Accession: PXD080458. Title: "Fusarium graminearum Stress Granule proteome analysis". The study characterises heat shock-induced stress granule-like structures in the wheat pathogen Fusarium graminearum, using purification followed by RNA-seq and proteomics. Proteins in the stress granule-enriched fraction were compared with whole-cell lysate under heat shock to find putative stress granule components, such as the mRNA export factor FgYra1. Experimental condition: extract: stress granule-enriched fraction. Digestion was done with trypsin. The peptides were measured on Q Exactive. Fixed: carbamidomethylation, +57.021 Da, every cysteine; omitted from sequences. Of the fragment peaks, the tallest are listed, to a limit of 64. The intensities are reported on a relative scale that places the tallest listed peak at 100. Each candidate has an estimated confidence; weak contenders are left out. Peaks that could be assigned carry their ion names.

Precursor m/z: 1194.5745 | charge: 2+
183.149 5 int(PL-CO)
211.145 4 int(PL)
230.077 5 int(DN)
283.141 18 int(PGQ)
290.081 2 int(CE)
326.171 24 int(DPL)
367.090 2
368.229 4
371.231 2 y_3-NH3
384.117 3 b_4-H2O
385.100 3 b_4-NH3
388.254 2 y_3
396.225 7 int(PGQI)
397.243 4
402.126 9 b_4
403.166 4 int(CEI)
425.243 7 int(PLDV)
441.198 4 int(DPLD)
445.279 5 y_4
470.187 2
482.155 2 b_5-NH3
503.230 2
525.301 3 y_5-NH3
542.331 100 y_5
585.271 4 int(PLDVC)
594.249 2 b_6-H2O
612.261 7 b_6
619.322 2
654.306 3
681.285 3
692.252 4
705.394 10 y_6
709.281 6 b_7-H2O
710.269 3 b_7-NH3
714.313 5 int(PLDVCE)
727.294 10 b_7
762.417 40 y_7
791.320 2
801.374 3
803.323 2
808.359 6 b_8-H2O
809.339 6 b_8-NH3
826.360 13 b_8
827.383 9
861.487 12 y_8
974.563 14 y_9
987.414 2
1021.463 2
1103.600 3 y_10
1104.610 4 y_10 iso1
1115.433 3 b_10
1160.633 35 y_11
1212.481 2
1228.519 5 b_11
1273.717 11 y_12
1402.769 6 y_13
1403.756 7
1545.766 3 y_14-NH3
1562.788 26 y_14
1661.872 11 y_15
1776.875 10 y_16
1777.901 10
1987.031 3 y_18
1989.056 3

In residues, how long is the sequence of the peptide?
Residue count: 22.

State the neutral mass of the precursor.
The m/z less the proton mass (1.00728), all multiplied by 2, is 2387.134 Da.

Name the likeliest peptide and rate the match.
1. GDNDPLDVCEIGELVGYPGQIK (99%)